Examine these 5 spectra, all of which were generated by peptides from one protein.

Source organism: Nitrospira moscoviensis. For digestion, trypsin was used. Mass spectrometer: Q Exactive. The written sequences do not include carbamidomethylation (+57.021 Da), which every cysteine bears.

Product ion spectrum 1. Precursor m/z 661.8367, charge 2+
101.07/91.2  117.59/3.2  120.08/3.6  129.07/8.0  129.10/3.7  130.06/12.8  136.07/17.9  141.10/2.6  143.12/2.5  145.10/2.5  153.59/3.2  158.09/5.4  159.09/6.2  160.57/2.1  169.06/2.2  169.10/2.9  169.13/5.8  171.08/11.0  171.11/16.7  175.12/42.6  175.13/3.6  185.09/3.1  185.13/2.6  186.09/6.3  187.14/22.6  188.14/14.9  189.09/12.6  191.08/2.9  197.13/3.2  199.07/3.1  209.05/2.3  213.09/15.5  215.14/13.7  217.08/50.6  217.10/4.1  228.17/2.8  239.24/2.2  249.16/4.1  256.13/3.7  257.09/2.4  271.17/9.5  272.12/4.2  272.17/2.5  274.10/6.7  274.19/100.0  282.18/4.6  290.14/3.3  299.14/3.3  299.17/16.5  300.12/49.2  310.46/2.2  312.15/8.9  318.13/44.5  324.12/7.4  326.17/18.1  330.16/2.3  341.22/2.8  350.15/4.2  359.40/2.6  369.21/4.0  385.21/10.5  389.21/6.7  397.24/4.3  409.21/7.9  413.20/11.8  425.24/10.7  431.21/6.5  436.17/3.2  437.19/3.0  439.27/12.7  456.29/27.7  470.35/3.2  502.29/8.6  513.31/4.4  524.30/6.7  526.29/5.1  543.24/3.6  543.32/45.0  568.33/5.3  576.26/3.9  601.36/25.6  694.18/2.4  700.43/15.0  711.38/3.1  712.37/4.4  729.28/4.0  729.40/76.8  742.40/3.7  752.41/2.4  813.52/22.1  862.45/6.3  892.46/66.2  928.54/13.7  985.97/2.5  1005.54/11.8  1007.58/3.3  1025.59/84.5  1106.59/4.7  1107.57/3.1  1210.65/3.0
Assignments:
y1 +R: 175.12
y4 +PAL: 456.29
y5 +S: 543.32
y6 +W: 729.40
y7 +Y: 892.46
y8 +L: 1005.54
y9 +T: 1106.59
b2 +TD: 217.08
b3 +T: 318.13
b4 +L: 431.21
y1-NH3: 158.09
y2-NH3: 271.17
y4-NH3: 439.27
y5-NH3: 526.29
y6-NH3: 712.37
b2-H2O: 199.07
b3-H2O: 300.12
b4-H2O: 413.20
b5-H2O: 576.26
a2: 189.09
a3: 290.14
PA-CO internal: 141.10
PA internal: 169.10
SP internal: 185.09
AL internal: 185.13
TL-CO internal: 187.14
TL-H2O internal: 197.13
TL internal: 215.14
SPA internal: 256.13
PAL internal: 282.18
DTL-H2O internal: 312.15
DTL internal: 330.16
YW internal: 350.15
SPAL internal: 369.21
Imm-Y: 136.07
Imm-W: 159.09
Best hit: TDTLYWSPALR, probability 0.99
Looks chimeric with: LGQPDLVVIDVR, charge 2, m/z 662.38; its peaks: b2 171.11, y2 274.19, b3 299.17, y3 389.21, y4 502.29, y5 601.36, y6 700.43, y7 813.52, y8 928.54, y9 1025.59

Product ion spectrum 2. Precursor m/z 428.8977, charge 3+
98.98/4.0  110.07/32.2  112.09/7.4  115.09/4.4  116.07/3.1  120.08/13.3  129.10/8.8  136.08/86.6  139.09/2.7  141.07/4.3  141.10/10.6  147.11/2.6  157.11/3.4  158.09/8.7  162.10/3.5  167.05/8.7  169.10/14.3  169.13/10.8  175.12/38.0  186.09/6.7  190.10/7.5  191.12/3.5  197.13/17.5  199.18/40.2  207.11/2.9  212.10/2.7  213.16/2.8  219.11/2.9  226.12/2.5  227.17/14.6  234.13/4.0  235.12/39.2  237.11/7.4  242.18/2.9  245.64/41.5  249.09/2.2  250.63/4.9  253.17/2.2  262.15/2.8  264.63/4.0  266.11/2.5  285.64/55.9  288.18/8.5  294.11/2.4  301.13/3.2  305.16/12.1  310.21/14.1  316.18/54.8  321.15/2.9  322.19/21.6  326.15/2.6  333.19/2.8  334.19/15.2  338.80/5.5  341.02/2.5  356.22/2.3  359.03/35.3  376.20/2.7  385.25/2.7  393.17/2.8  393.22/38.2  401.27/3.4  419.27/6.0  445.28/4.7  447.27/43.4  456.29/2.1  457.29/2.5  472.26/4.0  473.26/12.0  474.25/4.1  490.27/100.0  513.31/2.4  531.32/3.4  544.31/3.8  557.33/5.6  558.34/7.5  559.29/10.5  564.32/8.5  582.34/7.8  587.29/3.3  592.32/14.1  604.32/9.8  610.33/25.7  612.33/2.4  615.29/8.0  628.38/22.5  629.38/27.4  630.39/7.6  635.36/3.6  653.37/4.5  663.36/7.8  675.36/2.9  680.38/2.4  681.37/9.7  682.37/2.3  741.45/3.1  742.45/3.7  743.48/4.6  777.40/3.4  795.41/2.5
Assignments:
y1 +R: 175.12
y2 +F: 322.19
y3 +A: 393.22
y4 +P: 490.27
y4^2+: 245.64
y5 +N: 604.32
y6 +A: 675.36
b2 +HP: 235.12
b3 +V: 334.19
b4 +I: 447.27
b5 +Y: 610.33
b6 +A: 681.37
b7 +N: 795.41
y1-H2O: 157.11
y1-NH3: 158.09
y2-NH3: 305.16
y3-NH3: 376.20
y4-H2O: 472.26
y5-NH3: 587.29
b3-H2O: 316.18
b5-H2O: 592.32
b6-H2O: 663.36
b7-H2O: 777.40
a4: 419.27
a5: 582.34
a6: 653.37
PA-CO internal: 141.10
PA internal: 169.10
PV-CO internal: 169.13
AN internal: 186.09
AF-CO internal: 191.12
PV internal: 197.13
NP internal: 212.10
VI internal: 213.16
AF internal: 219.11
PVI internal: 310.21
PVIYA internal: 544.31
Imm-H: 110.07
Imm-R-NH3: 112.09
Imm-F: 120.08
Imm-Y: 136.08
Best hit: HPVIYANPAFR, probability 0.99
Looks chimeric with: LLATAIRP, charge 2, m/z 427.77; its peaks: y1 116.07, b2 227.17, y3 385.25, y4 456.29, y5 557.33, y6 628.38, y7 741.45

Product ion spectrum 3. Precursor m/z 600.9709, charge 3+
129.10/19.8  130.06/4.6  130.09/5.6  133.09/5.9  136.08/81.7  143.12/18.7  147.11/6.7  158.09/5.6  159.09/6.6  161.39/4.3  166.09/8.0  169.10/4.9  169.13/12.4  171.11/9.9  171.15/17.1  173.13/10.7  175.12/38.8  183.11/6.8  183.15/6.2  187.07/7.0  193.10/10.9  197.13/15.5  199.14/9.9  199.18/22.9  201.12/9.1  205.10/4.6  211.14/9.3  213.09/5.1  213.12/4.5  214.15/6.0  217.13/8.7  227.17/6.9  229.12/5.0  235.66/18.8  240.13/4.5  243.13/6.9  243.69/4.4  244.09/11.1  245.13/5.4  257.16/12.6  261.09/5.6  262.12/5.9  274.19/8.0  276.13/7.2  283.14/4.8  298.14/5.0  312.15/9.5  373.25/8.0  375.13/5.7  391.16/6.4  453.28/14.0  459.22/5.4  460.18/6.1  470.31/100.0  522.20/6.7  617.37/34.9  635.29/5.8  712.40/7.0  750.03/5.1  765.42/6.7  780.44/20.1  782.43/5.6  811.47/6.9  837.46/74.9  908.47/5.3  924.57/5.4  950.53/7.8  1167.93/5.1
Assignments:
y1 +R: 175.12
y2 +V: 274.19
y3 +V: 373.25
y4 +P: 470.31
y4^2+: 235.66
y5 +F: 617.37
y6 +Y: 780.44
y7 +G: 837.46
y8 +L: 950.53
b2 +FG: 205.10
b3 +G: 262.12
b4 +E: 391.16
b5 +M: 522.20
b6 +L: 635.29
y1-NH3: 158.09
y2-NH3: 257.16
y4-NH3: 453.28
LG-CO internal: 143.12
PV-CO internal: 169.13
LG internal: 171.11
VV-CO internal: 171.15
SL-CO internal: 173.13
SL-H2O internal: 183.11
GE internal: 187.07
PV internal: 197.13
VV internal: 199.14
SL internal: 201.12
ML-CO internal: 217.13
LE internal: 243.13
GGE internal: 244.09
ML internal: 245.13
EM internal: 261.09
GGEM internal: 375.13
Imm-Y: 136.08
Best hit: FGGEMLESLGYFPVVR, probability 0.99

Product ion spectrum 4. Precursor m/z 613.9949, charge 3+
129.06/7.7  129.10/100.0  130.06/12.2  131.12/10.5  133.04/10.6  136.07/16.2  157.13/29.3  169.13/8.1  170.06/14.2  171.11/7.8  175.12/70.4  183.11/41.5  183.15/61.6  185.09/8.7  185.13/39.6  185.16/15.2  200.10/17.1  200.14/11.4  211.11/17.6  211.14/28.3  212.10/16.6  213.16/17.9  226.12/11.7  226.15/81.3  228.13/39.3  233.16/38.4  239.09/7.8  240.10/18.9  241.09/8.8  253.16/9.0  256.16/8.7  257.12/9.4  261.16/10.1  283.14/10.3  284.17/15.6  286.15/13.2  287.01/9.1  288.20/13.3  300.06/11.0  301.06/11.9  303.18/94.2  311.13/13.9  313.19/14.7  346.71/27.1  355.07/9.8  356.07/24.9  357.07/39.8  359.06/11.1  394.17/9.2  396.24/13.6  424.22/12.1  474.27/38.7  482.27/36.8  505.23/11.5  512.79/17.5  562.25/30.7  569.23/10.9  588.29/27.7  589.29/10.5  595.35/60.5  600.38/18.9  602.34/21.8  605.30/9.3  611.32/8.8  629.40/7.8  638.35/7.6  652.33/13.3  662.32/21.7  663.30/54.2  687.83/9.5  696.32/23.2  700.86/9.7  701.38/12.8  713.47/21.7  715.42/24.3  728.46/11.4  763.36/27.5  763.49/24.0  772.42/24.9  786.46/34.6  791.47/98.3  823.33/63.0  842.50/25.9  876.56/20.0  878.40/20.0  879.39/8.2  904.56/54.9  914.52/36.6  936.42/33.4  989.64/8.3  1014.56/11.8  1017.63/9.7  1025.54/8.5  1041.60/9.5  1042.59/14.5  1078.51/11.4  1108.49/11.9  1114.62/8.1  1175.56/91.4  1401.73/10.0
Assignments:
y1 +R: 175.12
y2 +Q: 303.18
y4 +SD: 505.23
y5 +G: 562.25
y6 +T: 663.30
y7 +C: 823.33
y8 +L: 936.42
b4: 482.27
b5 +L: 595.35
b6^2+ +P: 346.71
b7 +V: 791.47
b7^2+: 396.24
b8 +I: 904.56
y2-NH3: 286.15
b2-NH3: 253.16
a8: 876.56
Imm-C(cam): 133.04
Best hit: LRPDLPVILCTGSDQR, probability 0.99

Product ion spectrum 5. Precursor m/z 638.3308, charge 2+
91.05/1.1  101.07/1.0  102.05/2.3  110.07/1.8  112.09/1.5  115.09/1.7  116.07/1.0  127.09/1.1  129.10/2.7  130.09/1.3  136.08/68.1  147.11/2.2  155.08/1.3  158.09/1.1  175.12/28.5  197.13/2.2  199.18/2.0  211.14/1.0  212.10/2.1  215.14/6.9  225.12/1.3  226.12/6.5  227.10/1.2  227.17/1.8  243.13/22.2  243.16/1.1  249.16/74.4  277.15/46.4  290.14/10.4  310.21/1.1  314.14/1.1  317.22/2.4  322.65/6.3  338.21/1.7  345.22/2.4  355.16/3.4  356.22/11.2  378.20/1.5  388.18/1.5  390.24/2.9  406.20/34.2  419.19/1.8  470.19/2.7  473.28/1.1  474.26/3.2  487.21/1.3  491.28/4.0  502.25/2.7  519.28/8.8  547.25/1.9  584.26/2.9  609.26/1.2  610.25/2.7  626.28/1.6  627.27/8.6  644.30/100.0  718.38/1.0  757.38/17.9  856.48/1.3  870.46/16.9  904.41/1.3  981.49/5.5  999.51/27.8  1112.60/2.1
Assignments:
y1 +R: 175.12
y2 +D: 290.14
y3 +E: 419.19
y4 +Q: 547.25
y5 +P: 644.30
y5^2+: 322.65
y6 +I: 757.38
y7 +L: 870.46
y8 +E: 999.51
b2 +YL: 277.15
b3 +E: 406.20
b4 +L: 519.28
y1-NH3: 158.09
y5-H2O: 626.28
y5-NH3: 627.27
y5-NH3^2+: 314.14
y8-H2O: 981.49
b3-H2O: 388.18
a2: 249.16
a3: 378.20
a4: 491.28
LI-CO internal: 199.18
IP internal: 211.14
LE-CO internal: 215.14
LE-H2O internal: 225.12
PQ internal: 226.12
LI internal: 227.17
LE internal: 243.13
LEL-H2O internal: 338.21
PQE internal: 355.16
LEL internal: 356.22
PQED internal: 470.19
Imm-Q: 101.07
Imm-E: 102.05
Imm-R-NH3: 112.09
Imm-Y: 136.08
Best hit: YLELIPQEDR, probability 0.99

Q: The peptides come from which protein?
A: histidine kinase (NITMOv2_0173, A0A0K2G6N9).

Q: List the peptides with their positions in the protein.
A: HPVIYANPAFR (53-63), TDTLYWSPALR (444-454), YLELIPQEDR (470-479), FGGEMLESLGYFPVVR (822-837), LRPDLPVILCTGSDQR (878-893).

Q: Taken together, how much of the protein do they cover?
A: 7% of the sequence (64 out of 956 residues).